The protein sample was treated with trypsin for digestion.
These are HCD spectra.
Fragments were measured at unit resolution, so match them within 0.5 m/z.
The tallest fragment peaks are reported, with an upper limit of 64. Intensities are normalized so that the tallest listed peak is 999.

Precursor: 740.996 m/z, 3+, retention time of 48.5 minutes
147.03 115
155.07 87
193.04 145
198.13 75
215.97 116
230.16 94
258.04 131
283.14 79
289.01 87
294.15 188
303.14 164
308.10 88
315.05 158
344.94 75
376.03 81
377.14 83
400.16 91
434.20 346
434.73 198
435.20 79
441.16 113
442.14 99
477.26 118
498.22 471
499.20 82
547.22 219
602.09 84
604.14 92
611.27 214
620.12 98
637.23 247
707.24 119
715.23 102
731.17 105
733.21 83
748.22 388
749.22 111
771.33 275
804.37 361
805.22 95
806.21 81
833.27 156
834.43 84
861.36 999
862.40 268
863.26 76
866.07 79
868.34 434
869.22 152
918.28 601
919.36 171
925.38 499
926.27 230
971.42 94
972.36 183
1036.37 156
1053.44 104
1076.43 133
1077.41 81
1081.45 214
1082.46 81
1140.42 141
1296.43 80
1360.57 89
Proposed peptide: KEDSC[+57.0215]QLGYSQGPC[+57.0215]LGM[+15.9949]FK
ID confidence: almost certain
PTMs: carbamidomethylation on C5, carbamidomethylation on C14 and oxidation on M17
Formula: C93H145N25O32S3
Theoretical neutral mass: 2219.9650 Da
Intensity explained: 57%
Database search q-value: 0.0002
Residues the ladder does not order: K1-E2, D3-C5
Interpreted peaks:
m/z 861.36: b7
m/z 918.28: b8
m/z 925.38: y8
m/z 498.22: y4
m/z 868.34: y7
m/z 748.22: b6
m/z 771.33: y6
m/z 926.27: y8 isotope
m/z 1081.45: b9
m/z 611.27: y5
m/z 434.73: y7++
m/z 294.15: y2
m/z 919.36: b8 isotope
m/z 869.22: y7 isotope
m/z 1140.42: y10
m/z 258.04: b2
m/z 147.03: y1
m/z 441.16: y3
m/z 749.22: b6 isotope
m/z 731.17: b6-NH3
m/z 1053.44: y9
m/z 620.12: b5
m/z 230.16: a2
m/z 1360.57: y12
m/z 499.20: y4 isotope
m/z 1082.46: b9 isotope
m/z 1296.43: b11